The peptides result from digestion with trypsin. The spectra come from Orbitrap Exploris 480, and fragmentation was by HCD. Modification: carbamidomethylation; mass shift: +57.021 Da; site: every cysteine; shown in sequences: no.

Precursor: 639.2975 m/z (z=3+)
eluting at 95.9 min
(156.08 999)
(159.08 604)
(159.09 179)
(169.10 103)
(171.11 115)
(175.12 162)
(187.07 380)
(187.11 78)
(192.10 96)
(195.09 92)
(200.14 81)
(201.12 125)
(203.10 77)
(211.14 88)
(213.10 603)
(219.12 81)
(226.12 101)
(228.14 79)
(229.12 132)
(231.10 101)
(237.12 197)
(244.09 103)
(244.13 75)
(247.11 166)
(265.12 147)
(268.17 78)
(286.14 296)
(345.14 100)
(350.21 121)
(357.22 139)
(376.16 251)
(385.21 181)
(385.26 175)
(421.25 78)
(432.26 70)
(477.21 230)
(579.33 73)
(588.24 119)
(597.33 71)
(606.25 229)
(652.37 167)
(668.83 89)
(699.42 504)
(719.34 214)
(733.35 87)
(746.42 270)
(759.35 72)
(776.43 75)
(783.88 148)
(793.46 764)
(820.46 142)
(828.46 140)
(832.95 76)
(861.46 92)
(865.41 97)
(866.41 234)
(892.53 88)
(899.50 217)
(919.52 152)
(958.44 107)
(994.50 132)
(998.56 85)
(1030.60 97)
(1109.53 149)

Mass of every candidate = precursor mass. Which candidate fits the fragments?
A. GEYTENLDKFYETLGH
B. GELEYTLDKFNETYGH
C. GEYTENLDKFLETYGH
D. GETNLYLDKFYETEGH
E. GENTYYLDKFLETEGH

C

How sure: very strong
Fragment ions: 156.08: y1 | 159.08: a2 | 187.07: b2 | 195.09: y2-H2O | 200.14: internal-NL-CO | 201.12: internal-LD-CO | 203.10: internal-TE-CO | 213.10: y2 | 228.14: internal-NL | 229.12: internal-LD | 231.10: internal-TE | 237.12: internal-YT-CO | 244.09: internal-EN | 244.13: internal-DK | 247.11: internal-YT-H2O | 265.12: internal-YT | 345.14: internal-TEN | 357.22: internal-LDK | 376.16: y3 | 477.21: y4 | 588.24: y5-H2O | 606.25: y5 | 668.83: y11++ | 719.34: y6 | 733.35: y12++ | 783.88: y13++ | 865.41: y14++ | 866.41: y7 | 958.44: precursor++ | 994.50: y8 | 1109.53: y9